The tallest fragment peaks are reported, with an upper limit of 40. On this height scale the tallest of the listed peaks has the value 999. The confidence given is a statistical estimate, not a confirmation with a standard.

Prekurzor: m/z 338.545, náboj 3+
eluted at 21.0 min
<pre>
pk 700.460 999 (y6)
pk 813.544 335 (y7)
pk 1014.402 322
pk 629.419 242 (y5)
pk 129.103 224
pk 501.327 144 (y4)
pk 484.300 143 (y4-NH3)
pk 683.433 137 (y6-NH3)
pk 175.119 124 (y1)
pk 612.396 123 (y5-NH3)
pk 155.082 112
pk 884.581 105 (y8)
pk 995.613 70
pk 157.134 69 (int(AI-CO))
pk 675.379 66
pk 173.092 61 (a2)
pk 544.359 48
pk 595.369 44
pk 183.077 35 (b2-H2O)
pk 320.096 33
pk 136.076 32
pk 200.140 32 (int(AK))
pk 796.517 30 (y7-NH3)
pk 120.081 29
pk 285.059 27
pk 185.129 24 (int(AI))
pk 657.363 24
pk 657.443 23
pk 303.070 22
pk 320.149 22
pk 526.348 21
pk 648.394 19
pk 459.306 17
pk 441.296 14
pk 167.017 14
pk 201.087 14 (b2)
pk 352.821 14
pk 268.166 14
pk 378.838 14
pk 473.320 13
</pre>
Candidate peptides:
#1 EAIAKGIRR (99%)
Monoisotopic mass: 1012.6142 Da
Cleavages seen: 6 of 8
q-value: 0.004
Organism: Homo sapiens
Residues whose order the peaks leave open: G6-R8

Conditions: This one is from Homo sapiens. Recorded for this sample: material: lung tumor tissue; clinical group: non-small cell lung carcinoma; extract: MHC class I immunoprecipitation (W6/32), eluted peptides. The peptides were measured without protease digestion. Acquisition instrument: orbitrap.